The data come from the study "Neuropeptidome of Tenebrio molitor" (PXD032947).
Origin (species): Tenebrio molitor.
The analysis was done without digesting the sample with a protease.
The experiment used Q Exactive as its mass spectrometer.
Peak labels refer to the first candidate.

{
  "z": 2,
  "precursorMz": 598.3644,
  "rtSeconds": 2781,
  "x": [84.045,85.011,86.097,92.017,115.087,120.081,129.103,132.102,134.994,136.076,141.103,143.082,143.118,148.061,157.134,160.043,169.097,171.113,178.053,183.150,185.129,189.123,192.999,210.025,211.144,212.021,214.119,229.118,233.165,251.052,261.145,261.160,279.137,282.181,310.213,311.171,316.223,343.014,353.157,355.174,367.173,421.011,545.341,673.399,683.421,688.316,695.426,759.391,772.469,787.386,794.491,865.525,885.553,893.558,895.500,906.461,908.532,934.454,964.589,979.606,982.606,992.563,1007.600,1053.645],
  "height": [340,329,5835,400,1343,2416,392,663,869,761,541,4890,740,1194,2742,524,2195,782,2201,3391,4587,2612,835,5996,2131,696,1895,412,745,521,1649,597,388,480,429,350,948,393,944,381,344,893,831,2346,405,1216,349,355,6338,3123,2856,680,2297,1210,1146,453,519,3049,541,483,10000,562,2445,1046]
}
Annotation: 189.123 -> y2 +VA, 545.341 -> y5 +RTV, 673.399 -> y6 +Q, 772.469 -> y7 +V, 885.553 -> y8 +I, 982.606 -> y9 +P, 1053.645 -> y10 +A, 143.082 -> b2 +AA, 214.119 -> b3 +A, 311.171 -> b4 +P, 908.532 -> b9, 1007.600 -> b10 +V, 171.113 -> y2-H2O, 964.589 -> y9-H2O, 115.087 -> a2, 979.606 -> a10, 141.103 -> internal AP-CO, 169.097 -> internal AP, 183.150 -> internal PI-CO, 211.144 -> internal PI, 282.181 -> internal API, 310.213 -> internal PIV, 84.045 -> Q-NH3 immonium, 86.097 -> L/I immonium
Putative peptide: AAAPIVQRTVVA
Assignment confidence: near certain, 99%
Close rivals: nothing close
PTMs: none
Chemical formula: C53H94N16O15
Calculated monoisotopic mass: 1194.7085 Da
Explained intensity: 52%
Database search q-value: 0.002
Source protein: Uncharacterized protein (GEV33_003184, A0A8J6LNR8)
Residues: 62-73
Taxon: Tenebrio molitor
Order not fixed by the main ion series: R8-T9, V11-A12